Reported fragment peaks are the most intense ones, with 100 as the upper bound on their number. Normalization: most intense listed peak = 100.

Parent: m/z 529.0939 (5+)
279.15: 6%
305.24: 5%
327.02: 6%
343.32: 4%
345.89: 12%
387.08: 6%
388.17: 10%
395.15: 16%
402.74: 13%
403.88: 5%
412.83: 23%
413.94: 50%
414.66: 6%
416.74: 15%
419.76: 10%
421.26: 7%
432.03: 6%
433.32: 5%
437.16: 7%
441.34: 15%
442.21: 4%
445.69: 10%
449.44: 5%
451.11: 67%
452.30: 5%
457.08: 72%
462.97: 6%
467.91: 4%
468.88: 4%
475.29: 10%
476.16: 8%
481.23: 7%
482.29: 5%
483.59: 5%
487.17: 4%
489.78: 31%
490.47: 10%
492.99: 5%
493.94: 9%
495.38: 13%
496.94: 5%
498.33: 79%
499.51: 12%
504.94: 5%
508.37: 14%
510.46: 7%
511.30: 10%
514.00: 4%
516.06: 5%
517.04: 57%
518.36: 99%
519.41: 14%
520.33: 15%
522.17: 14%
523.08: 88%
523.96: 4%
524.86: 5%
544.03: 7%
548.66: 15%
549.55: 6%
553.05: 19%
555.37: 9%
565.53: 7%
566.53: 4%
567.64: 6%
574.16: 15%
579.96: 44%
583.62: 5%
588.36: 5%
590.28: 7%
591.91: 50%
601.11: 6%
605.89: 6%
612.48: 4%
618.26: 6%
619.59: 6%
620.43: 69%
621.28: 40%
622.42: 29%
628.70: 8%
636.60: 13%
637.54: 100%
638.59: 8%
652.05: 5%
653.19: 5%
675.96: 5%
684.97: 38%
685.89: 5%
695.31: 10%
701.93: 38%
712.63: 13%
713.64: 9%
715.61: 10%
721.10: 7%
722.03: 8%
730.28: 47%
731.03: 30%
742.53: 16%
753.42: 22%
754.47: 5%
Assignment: (tmtpro)-SK(tmtpro)GNYDEGFGHRPHK(tmtpro)
Match probability: 99%
Calculated monoisotopic mass: 2640.4343 Da; Error: -0.4 ppm; Matched intensity: 35%; Bond coverage: 8 of 14; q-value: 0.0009; Observed mass: 2640.433 Da
Peaks accounted for: b6 2+ (637.54) | b4 2+ (498.33) | y9 3+ (457.08) | y8 2+ (620.43) | y7 2+ (591.91) | b8 2+ (730.28) | b5 2+ (579.96) | b7 2+ (701.93) | y9 2+ (684.97) | b2 2+ (412.83) | y10 2+ (742.53) | b3 2+ (441.34) | y2 (588.36)

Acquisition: The sample was obtained from Homo sapiens. Sample conditions: strain: neuroblastoma cell line expressing inducible ALK-BirA*; material: cells; extract: streptavidin pull-down of biotinylated proteins. Proteolysis was carried out with trypsin. These are CID spectra acquired on Orbitrap Fusion Lumos. Fragment masses are of low resolution, good to about 0.5 m/z.